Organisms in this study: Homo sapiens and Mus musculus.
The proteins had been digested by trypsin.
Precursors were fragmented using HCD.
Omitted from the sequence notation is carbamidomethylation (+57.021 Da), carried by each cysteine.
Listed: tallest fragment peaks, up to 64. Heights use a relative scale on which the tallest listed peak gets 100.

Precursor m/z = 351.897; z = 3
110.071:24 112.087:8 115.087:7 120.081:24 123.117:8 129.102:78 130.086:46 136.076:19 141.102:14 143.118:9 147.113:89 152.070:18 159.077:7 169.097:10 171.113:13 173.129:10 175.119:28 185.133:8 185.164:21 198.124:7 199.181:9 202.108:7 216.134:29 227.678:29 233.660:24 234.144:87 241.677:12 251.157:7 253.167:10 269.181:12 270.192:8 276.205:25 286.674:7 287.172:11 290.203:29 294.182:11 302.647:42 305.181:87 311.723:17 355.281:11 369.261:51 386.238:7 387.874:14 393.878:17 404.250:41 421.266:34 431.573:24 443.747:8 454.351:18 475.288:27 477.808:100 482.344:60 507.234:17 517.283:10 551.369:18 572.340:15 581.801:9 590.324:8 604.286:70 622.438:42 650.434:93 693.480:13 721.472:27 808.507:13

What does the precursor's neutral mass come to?
Taking the proton mass 1.00728 off the m/z and then multiplying by 3 gives 1052.669 Da.

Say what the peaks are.
147.113: y1
234.144: y2
305.181: y3
404.250: y4
475.288: y5
572.340: y6
286.674: y6++
421.266: y8++
477.808: y9++
369.261: b3
185.133: b3++
482.344: b4
241.677: b4++
290.203: b5++
650.434: b6
129.102: y1-H2O
130.086: y1-NH3
216.134: y2-H2O
287.172: y3-H2O
386.238: y4-H2O
185.164: a2
454.351: a4
622.438: a6
141.102: internal-PA-CO
143.118: internal-AV-CO
159.077: internal-AS
169.097: internal-PA
171.113: internal-AV
270.192: internal-LR
112.087: immonium R-NH3

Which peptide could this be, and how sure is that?
VLRLPAVASK
Assignment confidence: secure, 99%
Lower-ranked matches: nothing close

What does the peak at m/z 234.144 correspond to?
That's y2 at m/z 234.144, in other words the last 2 residues (SK), charge 1+.

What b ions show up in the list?
b3, b4, b5 and b6.

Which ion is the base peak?
For m/z 477.808, the assignment is y9++: the last 9 residues (LRLPAVASK), charge 2+.

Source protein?
Phosphoribosylformylglycinamidine synthase (PFAS, O15067, Homo sapiens), residues 668 to 677; number of other genes with the same peptide: 1.